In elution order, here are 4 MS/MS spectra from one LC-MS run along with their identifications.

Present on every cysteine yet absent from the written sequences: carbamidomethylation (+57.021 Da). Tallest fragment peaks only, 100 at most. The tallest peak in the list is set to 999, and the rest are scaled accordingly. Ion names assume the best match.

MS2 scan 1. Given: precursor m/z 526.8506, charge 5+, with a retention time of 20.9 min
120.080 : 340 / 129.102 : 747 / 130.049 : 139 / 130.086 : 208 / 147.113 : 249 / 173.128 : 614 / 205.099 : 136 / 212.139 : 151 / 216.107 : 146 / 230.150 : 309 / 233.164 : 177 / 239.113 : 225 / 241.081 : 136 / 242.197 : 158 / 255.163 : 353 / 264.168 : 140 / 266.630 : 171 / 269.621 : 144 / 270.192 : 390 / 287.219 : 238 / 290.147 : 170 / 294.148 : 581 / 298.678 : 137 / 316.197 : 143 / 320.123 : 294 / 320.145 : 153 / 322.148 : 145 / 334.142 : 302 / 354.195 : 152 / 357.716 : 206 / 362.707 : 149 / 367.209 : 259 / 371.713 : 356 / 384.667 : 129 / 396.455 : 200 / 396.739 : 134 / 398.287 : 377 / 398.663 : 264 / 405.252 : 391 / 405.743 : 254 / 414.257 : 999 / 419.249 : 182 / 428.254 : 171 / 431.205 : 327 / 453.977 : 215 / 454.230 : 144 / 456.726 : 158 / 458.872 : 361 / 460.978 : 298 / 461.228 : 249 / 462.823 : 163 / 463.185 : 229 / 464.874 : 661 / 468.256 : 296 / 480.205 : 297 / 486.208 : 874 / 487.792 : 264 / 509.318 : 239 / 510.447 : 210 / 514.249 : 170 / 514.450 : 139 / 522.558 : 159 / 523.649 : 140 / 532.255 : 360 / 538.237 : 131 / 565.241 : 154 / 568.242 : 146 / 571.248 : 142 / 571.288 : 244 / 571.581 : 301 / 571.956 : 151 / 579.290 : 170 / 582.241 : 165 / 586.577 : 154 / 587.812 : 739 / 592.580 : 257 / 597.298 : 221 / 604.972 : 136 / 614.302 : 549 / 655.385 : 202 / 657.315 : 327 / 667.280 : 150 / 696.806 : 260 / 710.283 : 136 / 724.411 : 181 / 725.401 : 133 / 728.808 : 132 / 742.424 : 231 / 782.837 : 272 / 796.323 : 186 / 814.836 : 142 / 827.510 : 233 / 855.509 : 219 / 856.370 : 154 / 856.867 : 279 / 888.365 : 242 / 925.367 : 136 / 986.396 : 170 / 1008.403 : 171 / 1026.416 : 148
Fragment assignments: {"y1 +K": 147.113, "y2 +M(+15.99)": 294.148, "y3 +H": 431.205, "y3^2+": 216.107, "y4 +T": 532.255, "y4^2+": 266.630, "y11^2+": 728.808, "y11^3+": 486.208, "y13^2+ +GD": 814.836, "y14^2+ +F": 888.365, "y14^3+": 592.580, "b2 +RL": 270.192, "b3 +K": 398.287, "b4^2+ +E": 264.168, "b5 +Q": 655.385, "b6 +S": 742.424, "b6^2+": 371.713, "b7 +I": 855.509, "b7^2+": 428.254, "b10^2+ +FGD": 587.812, "b14^3+": 571.288, "b15^3+ +E": 614.302, "b16^3+ +E": 657.315, "y1-H2O": 129.102, "y1-NH3": 130.086, "y2-CH4SO": 230.150, "y3-CH4SO": 367.209, "y4-CH4SO": 468.256, "y5-CH4SO": 597.298, "y5-H2O^2+": 322.148, "y11-CH4SO^2+": 696.806, "y13-CH4SO^2+": 782.837, "y14-CH4SO^2+": 856.370, "b4-H2O": 509.318, "b4-H2O^2+": 255.163, "b6-H2O": 724.411, "b6-H2O^2+": 362.707, "b7-H2O^2+": 419.249, "a2": 242.197, "a7": 827.510, "int(TH)": 239.113, "int(FGD)": 320.123, "int(HRDE)": 538.237, "imm(F)": 120.080, "y14-CH4SO^2+ M+1": 856.867}
Peptide matches:
#1 RLKEQSIFGDHRDEEEETHM(+15.99)K (confidence 99%)
Calculated mass: 2629.2191 Da
Mass error: -0.9 ppm

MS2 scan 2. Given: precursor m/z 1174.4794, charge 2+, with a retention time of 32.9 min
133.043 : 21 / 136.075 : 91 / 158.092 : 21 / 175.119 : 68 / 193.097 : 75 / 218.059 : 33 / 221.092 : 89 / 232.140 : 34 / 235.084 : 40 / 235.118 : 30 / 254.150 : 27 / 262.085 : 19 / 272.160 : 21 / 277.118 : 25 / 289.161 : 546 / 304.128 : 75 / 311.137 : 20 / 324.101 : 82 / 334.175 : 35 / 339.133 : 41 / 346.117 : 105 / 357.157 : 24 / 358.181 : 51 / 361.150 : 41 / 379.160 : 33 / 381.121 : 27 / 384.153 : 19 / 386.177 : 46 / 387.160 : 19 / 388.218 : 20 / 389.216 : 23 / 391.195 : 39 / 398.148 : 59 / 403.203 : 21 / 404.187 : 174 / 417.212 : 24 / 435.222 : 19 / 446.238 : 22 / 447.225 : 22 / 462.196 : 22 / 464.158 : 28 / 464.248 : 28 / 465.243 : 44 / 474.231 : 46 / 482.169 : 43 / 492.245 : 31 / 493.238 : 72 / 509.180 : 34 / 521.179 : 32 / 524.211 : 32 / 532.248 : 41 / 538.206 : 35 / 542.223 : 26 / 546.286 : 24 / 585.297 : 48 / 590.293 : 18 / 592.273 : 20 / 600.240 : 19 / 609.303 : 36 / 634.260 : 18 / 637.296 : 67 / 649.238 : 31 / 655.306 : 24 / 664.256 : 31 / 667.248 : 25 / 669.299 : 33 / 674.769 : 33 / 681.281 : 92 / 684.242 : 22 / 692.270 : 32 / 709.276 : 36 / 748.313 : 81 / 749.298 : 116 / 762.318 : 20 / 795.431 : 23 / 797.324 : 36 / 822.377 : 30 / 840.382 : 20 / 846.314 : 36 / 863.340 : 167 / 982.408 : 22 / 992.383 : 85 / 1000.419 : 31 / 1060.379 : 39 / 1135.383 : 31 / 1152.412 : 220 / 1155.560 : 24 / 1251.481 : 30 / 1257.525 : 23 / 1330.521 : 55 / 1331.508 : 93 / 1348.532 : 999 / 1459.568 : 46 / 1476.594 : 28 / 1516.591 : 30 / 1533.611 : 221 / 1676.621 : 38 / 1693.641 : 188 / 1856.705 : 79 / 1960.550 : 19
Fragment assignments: {"y1 +R": 175.119, "y2 +G": 232.140, "y3 +G": 289.161, "y4 +N(+0.98)": 404.187, "y5 +Q": 532.248, "y6 +C": 692.270, "y7 +G": 749.298, "y8 +N": 863.340, "y9 +E": 992.383, "y10 +C": 1152.412, "y11 +V": 1251.481, "y12 +P": 1348.532, "y12^2+": 674.769, "y13 +Q": 1476.594, "y14 +G": 1533.611, "y15 +C": 1693.641, "y16 +Y": 1856.705, "b2 +GY": 221.092, "b3 +I": 334.175, "b4 +G": 391.195, "b5 +T": 492.245, "b6 +Y": 655.306, "b9 +CGQ": 1000.419, "y1-NH3": 158.092, "y4-H2O": 386.177, "y4-NH3": 387.160, "y8-NH3": 846.314, "y10-NH3": 1135.383, "y12-H2O": 1330.521, "y12-NH3": 1331.508, "y13-NH3": 1459.568, "y14-NH3": 1516.591, "y15-NH3": 1676.621, "b5-H2O": 474.231, "b6-H2O": 637.296, "b7-H2O": 797.324, "b9-H2O": 982.408, "a2": 193.097, "a5": 464.248, "int(CG)": 218.059, "int(IGT-H2O)": 254.150, "int(IGT)": 272.160, "int(YC)": 324.101, "int(CGQ)": 346.117, "int(PVC)": 357.157, "int(YCG)": 381.121, "int(YIGT)": 435.222, "int(GTYC)": 482.169, "int(YCGQ)": 509.180, "int(PVCEN)": 600.240, "imm(C(cam))": 133.043, "imm(Y)": 136.075}
Peptide matches:
#1 GYIGTYCGQPVCENGCQN(+0.98)GGR (confidence 99%)
Calculated mass: 2346.9416 Da
Mass error: +1.1 ppm

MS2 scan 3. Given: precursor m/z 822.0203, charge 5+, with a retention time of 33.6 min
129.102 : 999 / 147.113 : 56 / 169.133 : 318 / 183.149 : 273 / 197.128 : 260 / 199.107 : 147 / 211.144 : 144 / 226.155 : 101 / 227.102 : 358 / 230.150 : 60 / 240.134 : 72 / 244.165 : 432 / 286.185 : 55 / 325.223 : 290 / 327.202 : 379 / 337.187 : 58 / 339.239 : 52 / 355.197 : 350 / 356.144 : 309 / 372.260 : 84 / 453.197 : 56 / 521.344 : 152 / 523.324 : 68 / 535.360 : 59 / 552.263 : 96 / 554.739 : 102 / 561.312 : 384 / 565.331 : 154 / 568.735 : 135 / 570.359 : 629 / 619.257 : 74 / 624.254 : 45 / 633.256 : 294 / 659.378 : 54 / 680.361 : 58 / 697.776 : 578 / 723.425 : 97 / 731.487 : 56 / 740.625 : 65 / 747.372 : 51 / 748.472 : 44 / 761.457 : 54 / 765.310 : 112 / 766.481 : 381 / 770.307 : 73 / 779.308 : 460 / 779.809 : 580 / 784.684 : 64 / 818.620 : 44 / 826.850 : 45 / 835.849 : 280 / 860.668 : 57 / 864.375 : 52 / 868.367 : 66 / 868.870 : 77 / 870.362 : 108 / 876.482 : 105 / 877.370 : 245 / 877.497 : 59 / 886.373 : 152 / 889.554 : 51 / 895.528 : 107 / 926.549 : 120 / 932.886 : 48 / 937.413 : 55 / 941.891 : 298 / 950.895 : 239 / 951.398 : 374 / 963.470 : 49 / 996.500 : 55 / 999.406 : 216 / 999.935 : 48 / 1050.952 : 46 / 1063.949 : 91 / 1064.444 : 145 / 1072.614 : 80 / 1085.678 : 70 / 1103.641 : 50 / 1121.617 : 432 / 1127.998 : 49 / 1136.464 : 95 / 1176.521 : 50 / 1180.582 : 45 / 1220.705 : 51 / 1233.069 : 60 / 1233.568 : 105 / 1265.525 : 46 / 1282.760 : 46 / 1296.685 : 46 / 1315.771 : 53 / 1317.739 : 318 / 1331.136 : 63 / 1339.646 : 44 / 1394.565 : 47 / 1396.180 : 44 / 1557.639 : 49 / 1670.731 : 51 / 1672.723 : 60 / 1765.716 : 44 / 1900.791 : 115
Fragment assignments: {"y1 +K": 147.113, "y2 +P": 244.165, "y3 +K": 372.260, "y5 +PT": 570.359, "y7 +PV": 766.481, "y8 +E": 895.528, "y10 +PE": 1121.617, "y10^2+": 561.312, "y11 +V": 1220.705, "y12 +P": 1317.739, "y12^2+": 659.378, "y13^2+ +K": 723.425, "y17^2+": 926.549, "y20^2+ +PEK": 1103.641, "b6": 870.362, "b7 +E": 999.406, "b8 +H": 1136.464, "b8^2+": 568.735, "b9 +E": 1265.525, "b9^2+": 633.256, "b10 +E": 1394.565, "b10^2+": 697.776, "b11^2+ +Y": 779.308, "b12^2+ +I": 835.849, "b13^2+ +T": 886.373, "b14 +E": 1900.791, "b14^2+": 950.895, "b16^2+ +PE": 1063.949, "b17^2+ +K": 1127.998, "b18^2+ +P": 1176.521, "b18^3+": 784.684, "b19^2+ +I": 1233.069, "b21^2+ +PV": 1331.136, "y1-H2O": 129.102, "y2-H2O": 226.155, "y7-H2O": 748.472, "b9-H2O^2+": 624.254, "b11-H2O^2+": 770.307, "b12-H2O^2+": 826.850, "b13-H2O^2+": 877.370, "b14-H2O^2+": 941.891, "parent-NH3^5+": 818.620, "int(PV-CO)": 169.133, "int(PI-CO)": 183.149, "int(PV)": 197.128, "int(PT)": 199.107, "int(PI)": 211.144, "int(EP)": 227.102, "int(TK)": 230.150, "int(PVK)": 325.223, "int(PTK)": 327.202, "int(PEK-H2O)": 337.187, "int(KPI)": 339.239, "int(PEK)": 355.197, "int(EPE)": 356.144, "int(PEEP)": 453.197, "int(PVKPV)": 521.344, "int(PVPTK)": 523.324, "int(PIPVK)": 535.360, "int(PVPEE)": 552.263, "int(PEKPI)": 565.331, "b11^2+ M+1": 779.809, "b14^2+ M+1": 951.398, "b16^2+ M+1": 1064.444, "b19^2+ M+1": 1233.568}
Peptide matches:
#1 EYERYEEHEEYITEPEKPIPVKPVPEEPVPTKPK (confidence 99%)
Calculated mass: 4105.0572 Da
Mass error: +1.9 ppm

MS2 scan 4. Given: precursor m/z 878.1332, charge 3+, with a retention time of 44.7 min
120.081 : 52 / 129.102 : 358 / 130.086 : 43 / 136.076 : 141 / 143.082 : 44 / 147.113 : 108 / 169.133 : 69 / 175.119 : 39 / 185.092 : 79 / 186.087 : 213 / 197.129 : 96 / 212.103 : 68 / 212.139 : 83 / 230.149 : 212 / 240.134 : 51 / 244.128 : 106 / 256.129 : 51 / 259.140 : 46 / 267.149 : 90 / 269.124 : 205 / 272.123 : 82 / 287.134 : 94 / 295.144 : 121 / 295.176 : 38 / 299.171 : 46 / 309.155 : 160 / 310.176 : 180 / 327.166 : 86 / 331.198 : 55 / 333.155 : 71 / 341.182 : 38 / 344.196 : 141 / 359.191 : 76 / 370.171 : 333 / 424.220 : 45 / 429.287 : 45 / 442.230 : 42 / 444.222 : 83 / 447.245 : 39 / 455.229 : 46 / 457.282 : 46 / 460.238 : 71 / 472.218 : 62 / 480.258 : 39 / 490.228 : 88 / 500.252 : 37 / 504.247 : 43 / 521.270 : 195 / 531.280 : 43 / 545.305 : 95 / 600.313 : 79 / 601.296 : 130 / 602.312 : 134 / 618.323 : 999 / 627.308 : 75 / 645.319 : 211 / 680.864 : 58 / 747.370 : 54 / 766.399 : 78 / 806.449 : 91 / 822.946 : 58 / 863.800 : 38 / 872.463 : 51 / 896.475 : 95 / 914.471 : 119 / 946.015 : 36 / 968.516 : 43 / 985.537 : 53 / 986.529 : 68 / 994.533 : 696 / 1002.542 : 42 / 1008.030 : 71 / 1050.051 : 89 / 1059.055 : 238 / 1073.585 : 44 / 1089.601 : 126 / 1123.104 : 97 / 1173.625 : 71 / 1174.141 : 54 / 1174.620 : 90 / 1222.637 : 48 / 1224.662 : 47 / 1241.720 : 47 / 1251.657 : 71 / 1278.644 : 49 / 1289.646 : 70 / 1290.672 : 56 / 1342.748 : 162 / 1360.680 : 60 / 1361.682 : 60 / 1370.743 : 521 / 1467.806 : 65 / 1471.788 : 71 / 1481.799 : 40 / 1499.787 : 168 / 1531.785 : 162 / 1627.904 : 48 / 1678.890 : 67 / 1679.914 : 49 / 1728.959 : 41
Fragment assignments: {"y1 +K": 147.113, "y2 +Y": 310.176, "y3 +N": 424.220, "y4 +P": 521.270, "y5 +P": 618.323, "y6 +E": 747.370, "y11": 1278.644, "y13 +PR": 1531.785, "y13^2+": 766.399, "y14^2+ +I": 822.946, "y15^2+ +F": 896.475, "y16^2+ +V": 946.015, "y17^2+ +P": 994.533, "y18^2+ +E": 1059.055, "y19^2+ +K": 1123.104, "y20^2+ +T": 1173.625, "b2 +(+43.01)-AA": 186.087, "b3 +T": 287.134, "b6 +TKE": 645.319, "b18^2+": 1008.030, "y1-H2O": 129.102, "y1-NH3": 130.086, "y4-NH3": 504.247, "y5-NH3": 601.296, "y17-H2O^2+": 985.537, "y18-H2O^2+": 1050.051, "b3-H2O": 269.124, "b4-H2O": 370.171, "b6-H2O": 627.308, "a3": 259.140, "int(PV-CO)": 169.133, "int(PV)": 197.129, "int(PN)": 212.103, "int(TK-H2O)": 212.139, "int(TK)": 230.149, "int(PPN)": 309.155, "int(TTK)": 331.198, "int(TKE-H2O)": 341.182, "int(PVF)": 344.196, "int(TKE)": 359.191, "int(PVFI)": 457.282, "int(TTKE)": 460.238, "int(PPNY)": 472.218, "imm(F)": 120.081, "imm(Y)": 136.076}
Peptide matches:
#1 (+43.01)-AATTKEPVFIPRPGITYEPPNYK (confidence 99%)
Calculated mass: 2631.3697 Da
Mass error: +3.1 ppm

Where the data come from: Species of origin: Homo sapiens. Sample details: clinical group: histologically normal; time: fetal; material: heart; extract: basic reversed-phase peptide fractionation; method: basic reversed-phase fractionation, LTQ Orbitrap Elite; fraction: 14. Protease used: trypsin. Spectra were acquired by HCD fragmentation.